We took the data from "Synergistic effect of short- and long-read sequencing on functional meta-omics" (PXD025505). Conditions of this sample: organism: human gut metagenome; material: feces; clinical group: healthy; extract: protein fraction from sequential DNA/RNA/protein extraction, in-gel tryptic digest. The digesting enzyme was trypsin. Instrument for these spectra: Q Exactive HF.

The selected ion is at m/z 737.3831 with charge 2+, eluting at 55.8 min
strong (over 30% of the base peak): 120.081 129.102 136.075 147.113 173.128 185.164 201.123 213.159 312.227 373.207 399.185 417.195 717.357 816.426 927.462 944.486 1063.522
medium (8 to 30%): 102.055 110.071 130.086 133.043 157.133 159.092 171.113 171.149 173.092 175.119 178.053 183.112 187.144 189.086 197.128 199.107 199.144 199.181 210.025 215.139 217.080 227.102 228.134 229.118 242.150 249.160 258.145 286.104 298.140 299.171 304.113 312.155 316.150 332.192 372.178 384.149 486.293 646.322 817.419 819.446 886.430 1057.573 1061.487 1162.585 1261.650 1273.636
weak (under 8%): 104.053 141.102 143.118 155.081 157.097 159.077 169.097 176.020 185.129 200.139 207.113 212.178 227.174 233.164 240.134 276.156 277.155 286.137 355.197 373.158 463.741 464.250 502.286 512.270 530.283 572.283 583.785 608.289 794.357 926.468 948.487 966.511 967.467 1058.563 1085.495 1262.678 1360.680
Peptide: LSDTIQVAC[Carbamidomethyl]LPEK (very high, 99%)
Elemental formula: C63H108N16O22S
Neutral mass: 1472.752 Da
Specificity: one end was not made by the enzyme
Order not fixed by the main ion series: none
Matched peaks: 147.113 y1, 276.156 y2, 373.207 y3, 486.293 y4, 646.322 y5, 717.357 y6, 816.426 y7, 944.486 y8, 1057.573 y9, 1273.636 y11, 1360.680 y12, 201.123 b2, 316.150 b3, 417.195 b4, 530.283 b5, 129.102 y1-H2O, 130.086 y1-NH3, 258.145 y2-H2O, 355.197 y3-H2O, 926.468 y8-H2O, 927.462 y8-NH3, 463.741 y8-H2O++, 183.112 b2-H2O, 298.140 b3-H2O, 399.185 b4-H2O, 512.270 b5-H2O, 173.128 a2, 502.286 a5, 286.104 internal SDT-H2O, 299.171 internal QVA, 304.113 internal SDT, 102.055 immonium E, 133.043 immonium C(cam)